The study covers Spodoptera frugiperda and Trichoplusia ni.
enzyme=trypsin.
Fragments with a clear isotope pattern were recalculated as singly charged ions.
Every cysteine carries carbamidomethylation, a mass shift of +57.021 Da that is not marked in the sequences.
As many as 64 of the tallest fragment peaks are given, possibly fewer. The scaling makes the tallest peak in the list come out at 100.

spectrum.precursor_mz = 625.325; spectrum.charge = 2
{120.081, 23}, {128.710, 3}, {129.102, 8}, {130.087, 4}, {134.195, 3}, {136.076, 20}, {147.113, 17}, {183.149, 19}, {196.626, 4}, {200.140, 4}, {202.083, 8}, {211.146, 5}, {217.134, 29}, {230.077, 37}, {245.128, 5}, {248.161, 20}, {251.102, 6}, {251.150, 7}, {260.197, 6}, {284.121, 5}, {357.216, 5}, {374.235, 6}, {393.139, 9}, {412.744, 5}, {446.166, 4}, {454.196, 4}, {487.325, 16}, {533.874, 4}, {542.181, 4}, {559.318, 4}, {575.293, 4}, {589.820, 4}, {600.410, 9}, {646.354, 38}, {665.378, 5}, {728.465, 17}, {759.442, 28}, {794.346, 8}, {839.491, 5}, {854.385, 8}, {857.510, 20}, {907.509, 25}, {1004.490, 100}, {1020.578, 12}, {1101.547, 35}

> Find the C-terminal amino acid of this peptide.
Lysine (K)

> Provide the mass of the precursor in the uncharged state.
Taking the proton mass 1.00728 off the m/z and then multiplying by 2 gives 1248.635 Da.

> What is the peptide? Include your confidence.
- NDYEQLLNIK [99%]

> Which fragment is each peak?
- 129.102: y1-H2O
- 130.087: y1-NH3
- 136.076: immonium Y
- 147.113: y1
- 202.083: a2
- 230.077: b2
- 260.197: y2
- 357.216: y3-NH3
- 374.235: y3
- 393.139: b3
- 487.325: y4
- 600.410: y5
- 728.465: y6
- 839.491: y7-H2O
- 857.510: y7
- 1020.578: y8

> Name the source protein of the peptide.
Glycosyltransferase 25 family member (LOC113504615, A0A7E5WRB4, Trichoplusia ni), residues 285 to 294.

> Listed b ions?
b2 and b3.

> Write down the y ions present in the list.
y1, y2, y3, y4, y5, y6, y7 and y8.

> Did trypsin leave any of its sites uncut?
It has none.